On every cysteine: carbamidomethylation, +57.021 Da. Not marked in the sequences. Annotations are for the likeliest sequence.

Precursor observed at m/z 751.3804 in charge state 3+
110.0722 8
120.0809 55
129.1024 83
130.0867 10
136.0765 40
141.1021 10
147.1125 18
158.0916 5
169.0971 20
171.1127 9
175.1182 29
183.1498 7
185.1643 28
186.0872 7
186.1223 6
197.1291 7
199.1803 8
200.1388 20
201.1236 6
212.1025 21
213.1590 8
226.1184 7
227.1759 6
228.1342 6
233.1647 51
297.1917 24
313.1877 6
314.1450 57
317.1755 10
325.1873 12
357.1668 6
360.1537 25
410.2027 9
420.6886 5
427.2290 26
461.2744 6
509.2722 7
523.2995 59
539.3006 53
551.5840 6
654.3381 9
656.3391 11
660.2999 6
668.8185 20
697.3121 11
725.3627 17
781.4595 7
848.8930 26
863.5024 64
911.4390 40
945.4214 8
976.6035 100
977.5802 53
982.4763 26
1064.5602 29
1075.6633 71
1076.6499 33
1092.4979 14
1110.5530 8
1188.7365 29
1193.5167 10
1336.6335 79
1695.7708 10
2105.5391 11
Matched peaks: y1 +R = 175.1182, y4 +HLN = 539.3006, y6 +AD = 725.3627, y7 +W = 911.4390, y8 +A = 982.4763, y9 +Q = 1110.5530, y11 +PE = 1336.6335, y11++ = 668.8185, y14 +PFD = 1695.7708, y1-NH3 = 158.0916, y11-NH3++ = 660.2999, b15-NH3++ = 848.8930, a2 = 233.1647, internal PAK = 297.1917, internal PFD = 360.1537, internal PAKPFD = 656.3391, immonium H = 110.0722, immonium F = 120.0809
What it could be:
- FIPAKPFDPEQAWADHLNR | 0.99
Modifications: none
Molecular formula: C105H150N28O28
Mass error: +0.9 ppm
Share of listed intensity explained: 33%
Bonds covered: 8 of 18
Taxon: Apis mellifera
Order not fixed by the main ion series: F1-K5, P6-D8, P9-E10, A14-D15, H16-N18
Likely also present: NAQLVILNLPGPPR (2+, m/z 751.45): b2 = 186.0872, b3 = 314.1450, b4 = 427.2290, y8 = 863.5024, y11 = 1188.7365

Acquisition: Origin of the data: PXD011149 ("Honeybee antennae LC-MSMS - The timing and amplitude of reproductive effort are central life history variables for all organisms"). The biological material was derived from Apis mellifera. The protease here was trypsin. The spectra were recorded on Q Exactive.